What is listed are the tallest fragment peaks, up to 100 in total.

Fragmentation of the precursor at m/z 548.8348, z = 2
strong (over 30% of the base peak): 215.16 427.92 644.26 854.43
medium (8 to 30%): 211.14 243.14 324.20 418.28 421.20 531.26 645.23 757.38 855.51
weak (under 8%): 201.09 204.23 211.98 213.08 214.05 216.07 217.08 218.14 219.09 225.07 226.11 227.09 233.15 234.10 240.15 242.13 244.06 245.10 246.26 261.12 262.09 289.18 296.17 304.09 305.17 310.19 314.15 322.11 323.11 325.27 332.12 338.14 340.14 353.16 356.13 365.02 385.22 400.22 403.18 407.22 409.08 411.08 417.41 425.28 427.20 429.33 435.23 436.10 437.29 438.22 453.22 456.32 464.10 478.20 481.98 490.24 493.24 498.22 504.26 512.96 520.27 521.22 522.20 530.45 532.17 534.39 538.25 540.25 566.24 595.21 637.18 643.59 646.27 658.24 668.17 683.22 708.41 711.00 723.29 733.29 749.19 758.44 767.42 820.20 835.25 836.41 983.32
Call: ELPLIIEAAK
Est. probability: 0.99
Alternatives: -
Modified residues: none
Chemical formula: C51H89N11O15
Intensity explained: 63%
Bond coverage: 7 of 9
Source protein: Endonuclease V (nfi, P96724)
Residues: 95-104
Neutral mass: 1095.655 Da
Stretches of unproven order: E1-L2, A9-K10
Fragment assignments: 215.16 a2+ | 218.14 y2+ | 225.07 b2-H2O+ | 243.14 b2+ | 289.18 y3+ | 322.11 b3-H2O+ | 340.14 b3+ | 400.22 y4-H2O+ | 418.28 y4+ | 427.92 y8++ | 435.23 b4-H2O+ | 453.22 b4+ | 531.26 y5+ | 532.17 y5+ iso1 | 566.24 b5+ | 644.26 y6+ | 645.23 y6+ iso1 | 757.38 y7+ | 758.44 y7+ iso1 | 836.41 y8-H2O+ | 854.43 y8+ | 855.51 y8+ iso1

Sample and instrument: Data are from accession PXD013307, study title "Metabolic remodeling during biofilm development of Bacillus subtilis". The sample was sourced from Bacillus subtilis subsp. subtilis NCIB 3610 = ATCC 6051 = DSM 10. Conditions of this sample: strain: NCIB 3610; material: pellicle biofilm cells; time: 28 h. Digested with trypsin. The method of fragmentation was HCD. Low-resolution MS/MS; allow 0.5 m/z on fragment masses.